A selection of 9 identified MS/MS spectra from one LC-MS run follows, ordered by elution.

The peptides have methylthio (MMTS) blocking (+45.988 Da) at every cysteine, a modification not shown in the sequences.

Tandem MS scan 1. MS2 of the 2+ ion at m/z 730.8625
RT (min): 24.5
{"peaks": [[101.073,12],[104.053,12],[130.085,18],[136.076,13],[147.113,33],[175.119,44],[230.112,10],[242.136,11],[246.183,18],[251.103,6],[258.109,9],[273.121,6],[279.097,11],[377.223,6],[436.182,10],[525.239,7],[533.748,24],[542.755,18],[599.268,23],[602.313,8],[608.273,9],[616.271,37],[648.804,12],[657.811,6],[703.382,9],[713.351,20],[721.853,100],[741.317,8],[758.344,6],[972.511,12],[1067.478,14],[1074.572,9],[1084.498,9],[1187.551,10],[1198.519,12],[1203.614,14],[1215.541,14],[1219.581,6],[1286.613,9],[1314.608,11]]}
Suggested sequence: QEESQRPTQMVK (confidence 99%)
Matched intensity: 69%
Order not shown by the fragments: Q1-E2, S4-R6, P7-Q9
Labelled peaks:
  721.853 p-18(2+)
  147.113 y1
  533.748 b9-18(2+)
  599.268 b10-18(2+)
  246.183 y2
  130.085 y1-17
  542.755 b9(2+)
  1067.478 b9-17
  1215.541 b10
  1203.614 y10
  1198.519 b10-17
  648.804 b11-18(2+)
  104.053 immonium M
  1314.608 b11
  230.112 a2
  1187.551 a10
  258.109 b2
  608.273 b10(2+)
  1084.498 b9
  1286.613 a11
  1074.572 y9
  703.382 y6
  602.313 y10(2+)
  741.317 b6-17
  377.223 y3
  758.344 b6
  657.811 b11(2+)

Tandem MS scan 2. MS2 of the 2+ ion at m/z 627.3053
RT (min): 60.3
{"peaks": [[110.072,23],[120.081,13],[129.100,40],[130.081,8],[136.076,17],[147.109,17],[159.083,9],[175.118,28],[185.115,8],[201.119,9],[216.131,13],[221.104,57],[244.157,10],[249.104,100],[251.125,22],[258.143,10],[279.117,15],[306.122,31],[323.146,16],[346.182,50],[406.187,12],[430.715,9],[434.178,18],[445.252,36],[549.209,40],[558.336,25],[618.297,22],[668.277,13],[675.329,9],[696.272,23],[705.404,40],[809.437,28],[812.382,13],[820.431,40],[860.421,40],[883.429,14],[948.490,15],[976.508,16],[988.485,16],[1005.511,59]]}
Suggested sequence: [Gln->pyro-Glu]-QHGQDFLVGNR (confidence 99%)
Matched intensity: 59%
Order not shown by the fragments: Q1-H2, G9-N10
Labelled peaks:
  1005.511 y9
  221.104 a2
  346.182 y3
  549.209 b5
  705.404 y6
  820.431 y7
  445.252 y4
  306.122 b3
  175.118 y1
  558.336 y5
  110.072 immonium H
  696.272 b6
  618.297 p-18(2+)
  434.178 b4
  323.146 HGQ internal
  988.485 y9-17
  948.490 y8
  668.277 a6
  120.081 immonium F
  406.187 a4

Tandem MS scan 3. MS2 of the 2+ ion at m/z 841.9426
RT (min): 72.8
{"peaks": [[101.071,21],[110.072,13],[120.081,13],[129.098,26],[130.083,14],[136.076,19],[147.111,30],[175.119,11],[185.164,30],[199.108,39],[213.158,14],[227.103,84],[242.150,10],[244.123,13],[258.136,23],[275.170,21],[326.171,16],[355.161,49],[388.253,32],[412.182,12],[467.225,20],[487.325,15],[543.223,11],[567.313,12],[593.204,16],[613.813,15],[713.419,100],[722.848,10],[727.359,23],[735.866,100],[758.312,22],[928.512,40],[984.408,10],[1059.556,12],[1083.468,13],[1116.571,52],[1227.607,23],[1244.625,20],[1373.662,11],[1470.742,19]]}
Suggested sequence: VLPEQGMSQPEVLQK (confidence 99%)
Matched intensity: 78%
Order not shown by the fragments: V1-L2, S8-Q9, P10-E11
Labelled peaks:
  713.419 y6
  735.866 y13(2+)
  227.103 PE internal
  1116.571 y10
  355.161 PEQ internal
  928.512 y8
  199.108 PE-28 internal
  388.253 y3
  185.164 a2
  147.111 y1
  727.359 y13-17(2+)
  1227.607 y11-17
  275.170 y2
  101.071 immonium Q
  1244.625 y11
  1470.742 y13
  326.171 PEV internal
  613.813 y11-18(2+)
  487.325 y4
  213.158 b2
  412.182 PEQG internal
  567.313 b5
  1059.556 y9
  543.223 PEQGM internal
  1373.662 y12
  242.150 LQ internal

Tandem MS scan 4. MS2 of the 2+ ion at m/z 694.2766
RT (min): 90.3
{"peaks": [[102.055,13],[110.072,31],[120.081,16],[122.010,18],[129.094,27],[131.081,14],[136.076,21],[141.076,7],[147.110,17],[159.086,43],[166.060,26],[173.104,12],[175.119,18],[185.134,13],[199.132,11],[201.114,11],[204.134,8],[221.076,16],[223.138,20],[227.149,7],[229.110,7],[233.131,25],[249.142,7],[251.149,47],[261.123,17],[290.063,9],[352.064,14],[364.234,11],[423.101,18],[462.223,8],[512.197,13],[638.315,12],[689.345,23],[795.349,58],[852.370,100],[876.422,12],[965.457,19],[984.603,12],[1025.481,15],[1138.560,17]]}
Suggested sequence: ASCDLGPSVSCTR (confidence 90%)
Matched intensity: 33%
From protein: vitamin-K-epoxide reductase (warfarin-sensitive) (VKORC1, A0A8V0X8C7)
Order not shown by the fragments: A1-D4, P7-V9, S10-T12
Labelled peaks:
  852.370 y8
  795.349 y7
  965.457 y9
  423.101 b4
  175.119 y1
  352.064 SCD internal
  131.081 a2
  512.197 y4
  290.063 b3-18

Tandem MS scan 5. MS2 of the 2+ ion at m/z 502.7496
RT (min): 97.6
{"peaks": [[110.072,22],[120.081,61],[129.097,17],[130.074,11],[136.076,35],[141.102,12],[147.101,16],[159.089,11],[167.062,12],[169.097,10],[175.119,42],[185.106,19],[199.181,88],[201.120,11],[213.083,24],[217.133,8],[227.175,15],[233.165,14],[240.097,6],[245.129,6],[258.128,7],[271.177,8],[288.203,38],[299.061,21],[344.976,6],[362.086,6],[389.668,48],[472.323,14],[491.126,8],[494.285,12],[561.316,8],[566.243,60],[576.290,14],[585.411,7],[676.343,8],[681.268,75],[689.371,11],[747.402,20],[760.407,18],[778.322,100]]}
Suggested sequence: LLPDCEIR (confidence 99%)
Matched intensity: 53%
From protein: Hexokinase-2 (HK2, A0A8V0ZAR2)
Order not shown by the fragments: C5-E6
Labelled peaks:
  778.322 y6
  199.181 a2
  681.268 y5
  566.243 y4
  389.668 y6(2+)
  175.119 y1
  288.203 y2
  227.175 b2
  271.177 y2-17
  491.126 PDCE internal
  362.086 PDC internal

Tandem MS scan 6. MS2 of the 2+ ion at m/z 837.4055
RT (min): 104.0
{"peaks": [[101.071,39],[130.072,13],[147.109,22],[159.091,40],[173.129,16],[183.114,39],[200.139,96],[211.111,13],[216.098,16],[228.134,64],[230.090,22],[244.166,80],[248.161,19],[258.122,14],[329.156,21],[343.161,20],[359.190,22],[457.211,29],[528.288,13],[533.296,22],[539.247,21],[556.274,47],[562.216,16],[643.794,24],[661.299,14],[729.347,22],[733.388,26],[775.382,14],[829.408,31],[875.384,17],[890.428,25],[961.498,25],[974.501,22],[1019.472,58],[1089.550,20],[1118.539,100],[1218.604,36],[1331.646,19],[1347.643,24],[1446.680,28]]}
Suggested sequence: NLDNVVEDSMVVDPK (confidence 99%)
Matched intensity: 49%
From protein: Vigilin (HDLBP, P81021)
Order not shown by the fragments: N1-L2, N4-V5, D8-V12, P14-K15
Labelled peaks:
  1118.539 y10
  200.139 a2
  244.166 y2
  228.134 b2
  1019.472 y9
  556.274 b5
  1446.680 y13
  890.428 y8
  359.190 y3
  539.247 b5-17
  343.161 b3
  1331.646 y12
  211.111 b2-17

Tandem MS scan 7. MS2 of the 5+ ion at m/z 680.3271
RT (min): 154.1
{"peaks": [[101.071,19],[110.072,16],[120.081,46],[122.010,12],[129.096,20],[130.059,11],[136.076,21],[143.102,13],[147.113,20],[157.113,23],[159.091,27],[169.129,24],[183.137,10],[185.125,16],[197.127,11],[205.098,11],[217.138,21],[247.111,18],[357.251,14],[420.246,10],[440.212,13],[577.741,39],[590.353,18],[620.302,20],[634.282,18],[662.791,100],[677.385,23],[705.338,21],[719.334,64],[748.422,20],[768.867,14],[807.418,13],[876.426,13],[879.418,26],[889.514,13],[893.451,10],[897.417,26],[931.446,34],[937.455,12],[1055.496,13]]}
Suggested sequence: KEDSHAGEAGDGLGLVGSVAHNLQSACASGISSVK (confidence 90%)
Matched intensity: 51%
Order not shown by the fragments: K1-G12, G17-Q24, S25-A26, G30-I31, S32-V34
Labelled peaks:
  662.791 b14(2+)
  719.334 b15(2+)
  577.741 b12(2+)
  931.446 y19(2+)
  897.417 y9
  677.385 y7
  147.113 y1
  748.422 y8
  101.071 immonium Q
  634.282 b13(2+)
  590.353 y6
  110.072 immonium H
  768.867 b16(2+)
  1055.496 y11
  440.212 y9-18(2+)
  420.246 y4

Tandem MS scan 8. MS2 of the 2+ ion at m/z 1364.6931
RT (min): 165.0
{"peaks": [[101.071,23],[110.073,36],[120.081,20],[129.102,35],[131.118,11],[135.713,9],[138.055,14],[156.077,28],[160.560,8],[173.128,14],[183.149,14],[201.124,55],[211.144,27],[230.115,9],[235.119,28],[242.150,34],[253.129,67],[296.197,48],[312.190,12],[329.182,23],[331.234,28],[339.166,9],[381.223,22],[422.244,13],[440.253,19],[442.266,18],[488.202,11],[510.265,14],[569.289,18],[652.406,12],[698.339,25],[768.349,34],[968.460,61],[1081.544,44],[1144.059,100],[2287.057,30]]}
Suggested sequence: LSIQPLTQEEFDFVLSLEEEKPH (confidence 90%)
Matched intensity: 84%
From protein: Thymocyte nuclear protein 1 (THYN1, Q90679)
Order not shown by the fragments: L1-S2, I3-Q4, P5-L6, T7-V14, S16-L17
Labelled peaks:
  1144.059 y19(2+)
  253.129 y2
  968.460 y8
  201.124 b2
  296.197 b3-18
  1081.544 y9
  110.073 immonium H
  768.349 y6
  242.150 IQ internal
  156.077 y1
  235.119 y2-18
  211.144 PL internal
  698.339 PLTQEE internal
  329.182 SIQ internal
  101.071 immonium Q
  381.223 y3
  120.081 immonium F
  440.253 QPLT internal
  442.266 b4
  569.289 PLTQE internal
  173.128 a2
  183.149 PL-28 internal
  510.265 y4
  312.190 PLT internal
  652.406 b6
  488.202 TQEE internal
  230.115 TQ internal

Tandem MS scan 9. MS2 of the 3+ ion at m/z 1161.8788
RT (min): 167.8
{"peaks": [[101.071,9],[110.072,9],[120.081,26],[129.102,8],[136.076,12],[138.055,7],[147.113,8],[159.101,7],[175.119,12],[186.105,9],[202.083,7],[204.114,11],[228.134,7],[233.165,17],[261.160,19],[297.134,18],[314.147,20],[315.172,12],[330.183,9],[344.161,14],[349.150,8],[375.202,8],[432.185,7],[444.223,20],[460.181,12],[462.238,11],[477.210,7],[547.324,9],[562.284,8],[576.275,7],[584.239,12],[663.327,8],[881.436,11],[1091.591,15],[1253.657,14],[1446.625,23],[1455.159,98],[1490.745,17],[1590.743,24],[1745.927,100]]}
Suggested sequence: FLNSLPTDASENNVCDINPVHYLFATGTAEGK (confidence 90%)
Matched intensity: 42%
From protein: Nucleolar protein 10 (NOL10, E1BXP3)
Order not shown by the fragments: F1-L2, P6-L23, F24-A25, G27-G31
Labelled peaks:
  1455.159 y27(2+)
  120.081 immonium F
  444.223 b4-18
  261.160 b2
  233.165 a2
  136.076 immonium Y
  881.436 y9
  462.238 b4
  110.072 immonium H
  562.284 y6
  375.202 b3
  129.102 y1-18
  663.327 y7
  147.113 y1
  202.083 NS internal
  228.134 LN internal

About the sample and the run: The sample under study is from Gallus gallus. Protease: trypsin. Instrument of acquisition: Q Exactive.